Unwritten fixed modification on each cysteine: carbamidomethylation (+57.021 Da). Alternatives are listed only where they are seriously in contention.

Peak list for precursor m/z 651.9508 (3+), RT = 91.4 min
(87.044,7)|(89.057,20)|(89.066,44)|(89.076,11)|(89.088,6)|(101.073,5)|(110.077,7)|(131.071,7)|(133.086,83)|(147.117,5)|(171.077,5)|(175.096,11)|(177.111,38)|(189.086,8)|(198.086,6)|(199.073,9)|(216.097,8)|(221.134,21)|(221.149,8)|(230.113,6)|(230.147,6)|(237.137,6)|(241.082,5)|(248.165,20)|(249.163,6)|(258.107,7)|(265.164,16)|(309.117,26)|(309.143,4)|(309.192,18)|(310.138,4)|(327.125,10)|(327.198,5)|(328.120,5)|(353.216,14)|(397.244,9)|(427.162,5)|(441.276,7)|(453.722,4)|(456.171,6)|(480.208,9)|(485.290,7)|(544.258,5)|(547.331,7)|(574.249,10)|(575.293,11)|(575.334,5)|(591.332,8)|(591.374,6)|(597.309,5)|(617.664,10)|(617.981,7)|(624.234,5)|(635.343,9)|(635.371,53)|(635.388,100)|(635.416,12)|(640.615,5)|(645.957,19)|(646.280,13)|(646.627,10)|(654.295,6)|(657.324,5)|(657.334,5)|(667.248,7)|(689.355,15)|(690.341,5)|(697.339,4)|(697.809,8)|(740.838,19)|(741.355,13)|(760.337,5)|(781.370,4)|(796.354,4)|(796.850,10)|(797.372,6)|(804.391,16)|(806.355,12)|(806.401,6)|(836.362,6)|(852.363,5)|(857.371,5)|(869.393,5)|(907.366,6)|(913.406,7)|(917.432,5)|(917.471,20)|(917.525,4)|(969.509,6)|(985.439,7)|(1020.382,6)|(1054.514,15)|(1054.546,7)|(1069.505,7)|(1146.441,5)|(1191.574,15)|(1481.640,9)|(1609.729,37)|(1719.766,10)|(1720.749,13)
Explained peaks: y(1) (147.117), y(2) (248.165), y(5) (575.293), y(6) (689.355), y(7) (804.391), y(8) (917.471), y(9) (1054.514), y(10) (1191.574), y(12)²⁺ (697.339), y(13)²⁺ (740.838), y(14) (1609.729), y(15)²⁺ (869.393), y(2)-H2O (230.147), y(14)-H2O²⁺ (796.354), y(14)-NH3²⁺ (796.850), y(15)-H2O (1719.766), y(15)-NH3 (1720.749), b(2)-H2O (199.073), b(3)-H2O (327.125), b(3)-NH3 (328.120), b(4)-H2O (456.171), b(9)-NH3 (1020.382), a(2) (189.086), precursor-H2O³⁺ (645.957), precursor-NH3³⁺ (646.280), internal-SSDH (427.162), imm. Q (101.073)
Best match: ESQESSDHHLDNPTETK
How sure: firm
Competing matches: none close
Chemical formula: C78H120N24O35 | Calculated mass: 1952.8348 Da | Mass error: -2.2 ppm | Explained intensity: 27% | Bonds covered: 12 of 16 | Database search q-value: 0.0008 | Stretches of unproven order: E1-S2, S6-D7, P13-E15

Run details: Experimental condition: organism: Helicobacter pylori. Enzymatic digestion was performed using trypsin.